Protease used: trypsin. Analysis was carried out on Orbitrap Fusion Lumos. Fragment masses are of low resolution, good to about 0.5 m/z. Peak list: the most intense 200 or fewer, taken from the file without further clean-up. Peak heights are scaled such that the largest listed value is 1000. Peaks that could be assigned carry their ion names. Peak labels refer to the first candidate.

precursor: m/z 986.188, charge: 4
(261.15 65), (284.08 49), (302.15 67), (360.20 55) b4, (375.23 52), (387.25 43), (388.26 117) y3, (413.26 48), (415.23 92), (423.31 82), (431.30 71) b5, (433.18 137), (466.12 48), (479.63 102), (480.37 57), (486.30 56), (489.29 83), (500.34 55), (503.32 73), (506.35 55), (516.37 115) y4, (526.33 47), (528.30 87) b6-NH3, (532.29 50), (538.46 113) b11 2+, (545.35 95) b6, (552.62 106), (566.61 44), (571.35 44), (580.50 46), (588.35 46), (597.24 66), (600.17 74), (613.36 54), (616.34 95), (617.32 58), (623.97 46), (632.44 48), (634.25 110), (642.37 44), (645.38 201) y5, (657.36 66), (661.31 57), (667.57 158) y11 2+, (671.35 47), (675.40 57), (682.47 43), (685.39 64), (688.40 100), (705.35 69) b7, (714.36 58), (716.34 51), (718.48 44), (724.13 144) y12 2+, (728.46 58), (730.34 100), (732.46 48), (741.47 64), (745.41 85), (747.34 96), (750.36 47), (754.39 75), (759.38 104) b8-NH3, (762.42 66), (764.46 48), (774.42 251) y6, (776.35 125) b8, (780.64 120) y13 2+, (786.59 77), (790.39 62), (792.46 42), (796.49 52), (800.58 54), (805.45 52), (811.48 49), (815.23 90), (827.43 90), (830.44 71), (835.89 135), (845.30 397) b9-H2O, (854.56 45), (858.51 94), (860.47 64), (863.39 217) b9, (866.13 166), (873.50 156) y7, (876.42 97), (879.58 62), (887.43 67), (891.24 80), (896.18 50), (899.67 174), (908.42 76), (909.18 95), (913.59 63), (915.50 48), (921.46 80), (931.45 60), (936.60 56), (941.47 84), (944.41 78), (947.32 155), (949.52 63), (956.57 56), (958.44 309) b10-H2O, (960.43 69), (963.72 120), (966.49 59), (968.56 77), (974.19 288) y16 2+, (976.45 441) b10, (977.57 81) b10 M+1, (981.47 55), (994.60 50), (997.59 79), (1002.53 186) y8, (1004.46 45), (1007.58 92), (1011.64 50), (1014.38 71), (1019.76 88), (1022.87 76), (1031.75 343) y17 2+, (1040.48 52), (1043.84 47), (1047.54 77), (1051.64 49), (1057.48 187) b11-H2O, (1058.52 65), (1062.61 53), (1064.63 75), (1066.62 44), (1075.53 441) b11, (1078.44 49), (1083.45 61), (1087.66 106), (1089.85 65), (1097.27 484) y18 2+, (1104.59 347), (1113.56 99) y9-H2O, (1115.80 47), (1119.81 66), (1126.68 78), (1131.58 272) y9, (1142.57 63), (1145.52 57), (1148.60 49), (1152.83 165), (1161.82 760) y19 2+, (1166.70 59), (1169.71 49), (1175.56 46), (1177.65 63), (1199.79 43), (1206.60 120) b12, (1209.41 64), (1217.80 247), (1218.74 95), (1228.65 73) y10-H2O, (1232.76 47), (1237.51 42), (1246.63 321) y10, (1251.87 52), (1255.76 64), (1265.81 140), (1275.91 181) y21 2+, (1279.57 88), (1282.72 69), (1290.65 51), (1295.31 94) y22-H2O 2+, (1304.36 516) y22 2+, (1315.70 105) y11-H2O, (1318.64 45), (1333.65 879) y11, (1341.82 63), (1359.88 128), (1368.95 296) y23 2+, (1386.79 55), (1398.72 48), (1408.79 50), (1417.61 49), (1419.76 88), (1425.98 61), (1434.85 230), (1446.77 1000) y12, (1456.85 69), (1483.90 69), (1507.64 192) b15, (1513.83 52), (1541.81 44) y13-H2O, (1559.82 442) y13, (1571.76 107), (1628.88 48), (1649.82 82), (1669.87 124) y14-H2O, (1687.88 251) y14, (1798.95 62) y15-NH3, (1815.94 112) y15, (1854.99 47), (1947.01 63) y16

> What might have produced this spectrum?
AGAC[Carbamidomethyl]ANC[Carbamidomethyl]ASIVMEGDIEMDMQQILSDEEVEEKNVR, confident, 99%

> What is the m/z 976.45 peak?
Assignment for m/z 976.45: b10, i.e. the first 10 residues (AGACANCASI), charge 1+.

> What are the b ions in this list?
b4, b5, b6, b7, b8, b9, b10, b11, b12 and b15.